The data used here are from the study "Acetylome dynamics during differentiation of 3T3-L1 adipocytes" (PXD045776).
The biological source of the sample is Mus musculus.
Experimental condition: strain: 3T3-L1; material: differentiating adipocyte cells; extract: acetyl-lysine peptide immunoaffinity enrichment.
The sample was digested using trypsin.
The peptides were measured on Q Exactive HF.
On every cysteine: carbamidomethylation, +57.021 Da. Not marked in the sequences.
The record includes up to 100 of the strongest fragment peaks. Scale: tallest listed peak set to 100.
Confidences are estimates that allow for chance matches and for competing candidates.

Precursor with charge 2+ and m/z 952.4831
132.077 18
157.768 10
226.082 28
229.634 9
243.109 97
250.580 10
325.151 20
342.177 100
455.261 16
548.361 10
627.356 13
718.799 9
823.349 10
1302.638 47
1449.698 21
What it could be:
1. NQVIFPVSYNDK[Acetyl]FYK, probability 85%
PTMs: acetylation on K12; Chemical formula: C91H130N20O25; Error: +0.0 ppm; Share of listed intensity explained: 79%; Cleavages seen: 4 of 14; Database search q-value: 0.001; Organism: Mus musculus; Precursor neutral mass: 1902.952 Da; Peptide ends: one end was not made by the enzyme; Residues the ladder does not order: N1-Q2, P6-K15
Ion assignments:
b2-17 226.08
b2 243.11
b3-17 325.15
b3 342.18
b4 455.26
y10 1302.64
y11 1449.70